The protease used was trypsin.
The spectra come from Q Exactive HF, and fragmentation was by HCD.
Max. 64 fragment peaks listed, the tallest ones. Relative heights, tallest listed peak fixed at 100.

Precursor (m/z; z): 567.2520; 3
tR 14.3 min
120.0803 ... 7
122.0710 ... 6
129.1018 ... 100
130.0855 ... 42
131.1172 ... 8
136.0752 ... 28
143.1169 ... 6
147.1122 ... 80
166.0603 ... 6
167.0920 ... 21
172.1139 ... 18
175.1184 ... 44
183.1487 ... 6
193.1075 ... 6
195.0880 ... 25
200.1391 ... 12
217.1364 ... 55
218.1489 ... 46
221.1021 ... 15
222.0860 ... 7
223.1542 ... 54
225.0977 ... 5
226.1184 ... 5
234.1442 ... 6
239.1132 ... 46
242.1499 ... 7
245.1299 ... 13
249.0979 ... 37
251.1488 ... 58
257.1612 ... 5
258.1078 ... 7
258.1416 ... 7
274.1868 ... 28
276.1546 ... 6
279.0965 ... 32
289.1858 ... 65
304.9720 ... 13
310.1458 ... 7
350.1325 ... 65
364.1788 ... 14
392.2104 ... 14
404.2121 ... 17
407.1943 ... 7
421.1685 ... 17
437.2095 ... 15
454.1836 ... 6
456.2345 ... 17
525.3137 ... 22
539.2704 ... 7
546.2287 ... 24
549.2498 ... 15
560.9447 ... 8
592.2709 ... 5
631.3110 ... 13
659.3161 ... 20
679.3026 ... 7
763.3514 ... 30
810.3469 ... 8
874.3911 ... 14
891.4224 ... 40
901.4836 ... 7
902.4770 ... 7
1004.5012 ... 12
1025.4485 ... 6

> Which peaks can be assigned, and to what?
y1 +K = 147.1122; y2 +E = 276.1546; y3 +M = 407.1943; y5 +GQ = 592.2709; y6 +S = 679.3026; y7 +M = 810.3469; y9 +SQ = 1025.4485; b2 +TH = 239.1132; b3 +A = 310.1458; y1-H2O = 129.1018; y1-NH3 = 130.0855; y2-H2O = 258.1416; b2-H2O = 221.1021; b10-NH3++ = 546.2287

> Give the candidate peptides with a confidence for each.
1. THAVEHSQMSGQMEK (high, 99%)